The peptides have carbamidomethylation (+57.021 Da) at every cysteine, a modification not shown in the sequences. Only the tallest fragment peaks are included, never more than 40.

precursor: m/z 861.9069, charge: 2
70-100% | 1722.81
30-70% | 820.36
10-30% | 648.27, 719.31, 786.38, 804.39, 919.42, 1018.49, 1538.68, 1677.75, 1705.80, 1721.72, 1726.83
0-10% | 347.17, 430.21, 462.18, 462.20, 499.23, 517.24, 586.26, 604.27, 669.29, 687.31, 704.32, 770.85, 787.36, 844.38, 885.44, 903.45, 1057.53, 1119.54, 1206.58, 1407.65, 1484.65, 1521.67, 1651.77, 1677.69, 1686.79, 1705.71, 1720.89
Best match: ALMNSSTVVTAWDGDR - almost certain
PTMs: none; Molecular formula: C72H115N21O26S; Calculated monoisotopic mass: 1721.8043 Da; Error: -2.9 ppm; Share of listed intensity explained: 74%; Bonds covered: 13 of 15; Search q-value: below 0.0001; Neutral mass: 1721.799 Da; Residues the ladder does not order: G14-R16
Peaks accounted for:
mz,ion
347.17,y3
430.21,b4
462.20,y4
499.23,b5-H2O
517.24,b5
586.26,b6-H2O
604.27,b6
648.27,y5
687.31,b7-H2O
704.32,y13++
719.31,y6
786.38,b8-H2O
787.36,b8-NH3
804.39,b8
820.36,y7
885.44,b9-H2O
903.45,b9
919.42,y8
1018.49,y9
1057.53,b11-H2O
1119.54,y10
1206.58,y11
1407.65,y13
1521.67,y14-NH3
1538.68,y14
1651.77,y15
1722.81,precursor

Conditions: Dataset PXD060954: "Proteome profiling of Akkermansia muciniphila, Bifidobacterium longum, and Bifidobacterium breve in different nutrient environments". The specimen is from Akkermansia muciniphila ATCC BAA-835. The sample: strain: ATCC BAA-835; treatment: monoculture; medium: BHI base medium; material: cell pellet; time: 24 h. The protease here was trypsin. Measured on timsTOF Pro.